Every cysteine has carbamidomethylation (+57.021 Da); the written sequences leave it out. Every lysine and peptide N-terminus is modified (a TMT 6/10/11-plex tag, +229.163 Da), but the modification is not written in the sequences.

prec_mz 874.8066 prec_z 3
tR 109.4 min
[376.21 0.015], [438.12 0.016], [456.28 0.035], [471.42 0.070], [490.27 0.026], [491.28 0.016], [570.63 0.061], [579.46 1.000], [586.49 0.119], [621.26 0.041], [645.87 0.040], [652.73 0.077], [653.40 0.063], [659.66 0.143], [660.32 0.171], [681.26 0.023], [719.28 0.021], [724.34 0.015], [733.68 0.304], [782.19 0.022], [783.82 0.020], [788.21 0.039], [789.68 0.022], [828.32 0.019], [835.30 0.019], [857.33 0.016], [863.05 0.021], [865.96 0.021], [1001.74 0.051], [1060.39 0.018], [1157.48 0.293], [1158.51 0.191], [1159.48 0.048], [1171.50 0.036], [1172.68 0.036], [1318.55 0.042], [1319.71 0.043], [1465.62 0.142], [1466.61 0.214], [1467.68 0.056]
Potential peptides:
1. ILPQFLDDFFPPQDVMNK (99%)
Chemical formula: C118[13C]8H190N24[15N]2O32S | Error: +0.4 ppm | Bond coverage: 12 of 17 | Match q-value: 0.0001 | Taxon: Mus musculus | Measured neutral mass: 2621.398 Da | Order not shown by the fragments: I1-L2, P3-Q4, L6-D7, P12-Q13, D14-V15
Interpreted peaks: 376.21 y1 | 490.27 y2 | 621.26 y3 | 835.30 y5 | 1060.39 y7 | 1157.48 y8 | 579.46 y8²⁺ | 652.73 y9²⁺ | 783.82 y11²⁺ | 456.28 b2 | 681.26 b4 | 828.32 b5 | 1171.50 b8 | 586.49 b8²⁺ | 1318.55 b9 | 660.32 b9²⁺ | 1465.62 b10 | 733.68 b10²⁺ | 1158.51 y8 13C | 1319.71 b9 13C

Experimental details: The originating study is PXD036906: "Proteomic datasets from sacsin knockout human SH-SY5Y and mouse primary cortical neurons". The sample was obtained from Mus musculus. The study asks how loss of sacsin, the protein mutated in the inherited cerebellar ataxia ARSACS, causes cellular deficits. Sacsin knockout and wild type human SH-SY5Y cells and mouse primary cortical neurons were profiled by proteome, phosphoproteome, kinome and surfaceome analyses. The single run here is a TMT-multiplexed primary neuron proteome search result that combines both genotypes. The digest was prepared with trypsin. Ions fragmented via CID. Fragments were measured at unit resolution, so match them within 0.5 m/z.